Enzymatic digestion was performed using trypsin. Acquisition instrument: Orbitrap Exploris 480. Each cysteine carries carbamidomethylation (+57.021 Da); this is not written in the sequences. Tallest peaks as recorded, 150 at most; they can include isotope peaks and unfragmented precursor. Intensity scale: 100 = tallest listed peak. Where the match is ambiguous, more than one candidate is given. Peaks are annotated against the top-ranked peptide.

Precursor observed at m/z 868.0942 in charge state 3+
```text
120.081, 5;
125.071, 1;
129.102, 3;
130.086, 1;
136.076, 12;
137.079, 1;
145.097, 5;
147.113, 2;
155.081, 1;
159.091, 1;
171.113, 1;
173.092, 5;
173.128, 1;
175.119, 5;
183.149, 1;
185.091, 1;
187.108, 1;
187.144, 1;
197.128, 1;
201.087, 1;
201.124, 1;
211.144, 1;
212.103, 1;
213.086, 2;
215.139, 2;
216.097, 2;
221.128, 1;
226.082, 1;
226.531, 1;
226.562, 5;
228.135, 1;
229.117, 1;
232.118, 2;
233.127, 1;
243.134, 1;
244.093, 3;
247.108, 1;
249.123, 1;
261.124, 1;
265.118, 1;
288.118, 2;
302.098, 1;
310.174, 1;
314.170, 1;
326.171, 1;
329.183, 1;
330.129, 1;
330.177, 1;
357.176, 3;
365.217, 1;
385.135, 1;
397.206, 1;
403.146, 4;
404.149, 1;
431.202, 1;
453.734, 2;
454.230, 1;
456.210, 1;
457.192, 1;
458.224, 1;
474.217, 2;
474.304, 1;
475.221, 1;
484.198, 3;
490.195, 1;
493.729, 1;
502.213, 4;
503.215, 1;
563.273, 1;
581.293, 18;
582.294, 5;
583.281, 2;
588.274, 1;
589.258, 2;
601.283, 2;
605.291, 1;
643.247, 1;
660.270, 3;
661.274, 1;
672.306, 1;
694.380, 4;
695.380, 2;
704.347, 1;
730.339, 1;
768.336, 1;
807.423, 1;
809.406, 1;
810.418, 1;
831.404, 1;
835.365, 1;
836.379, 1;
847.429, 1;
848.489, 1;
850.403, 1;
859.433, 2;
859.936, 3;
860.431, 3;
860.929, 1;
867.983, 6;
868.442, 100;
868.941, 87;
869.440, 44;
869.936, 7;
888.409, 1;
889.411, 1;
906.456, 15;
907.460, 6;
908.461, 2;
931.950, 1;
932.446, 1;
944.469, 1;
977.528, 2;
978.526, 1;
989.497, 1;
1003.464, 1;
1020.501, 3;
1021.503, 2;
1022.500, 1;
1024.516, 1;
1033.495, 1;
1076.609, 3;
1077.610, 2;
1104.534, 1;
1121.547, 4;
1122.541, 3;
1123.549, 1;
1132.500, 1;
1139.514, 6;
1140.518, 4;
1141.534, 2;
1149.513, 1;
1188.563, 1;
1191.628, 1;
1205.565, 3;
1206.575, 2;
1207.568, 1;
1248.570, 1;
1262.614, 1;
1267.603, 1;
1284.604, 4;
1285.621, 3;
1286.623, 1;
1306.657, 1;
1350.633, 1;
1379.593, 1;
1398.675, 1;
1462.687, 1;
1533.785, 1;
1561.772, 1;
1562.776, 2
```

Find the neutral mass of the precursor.
With 1.00728 as the proton mass, (m/z − 1.00728) × 3 = 2601.261 Da.

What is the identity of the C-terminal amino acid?
Lysine [K].

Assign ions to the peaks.
- y1, 147.11
- y2, 310.17
- y3, 397.21
- y5, 581.29
- y6, 694.38
- y7, 809.41
- y8, 906.46
- y8^2, 453.73
- y9, 1020.50
- y10, 1121.55
- y11, 1284.60
- b2, 173.09
- b3, 288.12
- b4, 403.15
- b5, 502.21
- b6, 601.28
- b11, 1205.57
- y1-H2O, 129.10
- y1-NH3, 130.09
- y5-H2O, 563.27
- y9-NH3, 1003.46
- y10-NH3, 1104.53
- b2-H2O, 155.08
- b4-H2O, 385.14
- b5-H2O, 484.20
- b6-H2O, 583.28
- b7-H2O, 730.34
- b9-H2O, 944.47
- a2, 145.10
- a5, 474.22
- internal-IP-CO, 183.15
- internal-PS, 185.09
- internal-TL-CO, 187.14
- internal-TL-H2O, 197.13
- internal-DI-CO, 201.12
- internal-IP, 211.14
- internal-NP, 212.10
- internal-PD, 213.09
- internal-TL, 215.14
- internal-TN, 216.10
- internal-FT-CO, 221.13
- internal-NE-H2O, 226.08
- internal-LN, 228.14
- internal-DI, 229.12
- internal-EI, 243.13
- internal-NE, 244.09
- internal-YT-H2O, 247.11
- internal-FT, 249.12
- internal-YT, 265.12
- internal-ADD, 302.10
- internal-DVV, 314.17
- internal-PDI, 326.17
- internal-TLN, 329.18
- internal-DDV, 330.13
- internal-LNE, 357.18
- internal-TLNE, 458.22
- imm(F), 120.08
- imm(Y), 136.08
- imm(Y) isotope, 137.08
- b4 isotope, 404.15
- a5 isotope, 475.22
- b5 isotope, 503.22
- y5 isotope, 582.29
- y6 isotope, 695.38
- y8 isotope, 907.46
- y8 2nd isotope, 908.46
- y9 isotope, 1021.50
- y9 2nd isotope, 1022.50
- y10 isotope, 1122.54
- y10 2nd isotope, 1123.55
- b11 isotope, 1206.58
- b11 2nd isotope, 1207.57

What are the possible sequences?
TADDVVFTLNEIYTNPDIPSSYK 99%

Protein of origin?
ABC-type dipeptide transport system, periplasmic component (Ferpe_1837, H9UEE5), residues 117 to 139.

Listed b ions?
b2, b3, b4, b5, b6 and b11.

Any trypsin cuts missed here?
Zero missed sites.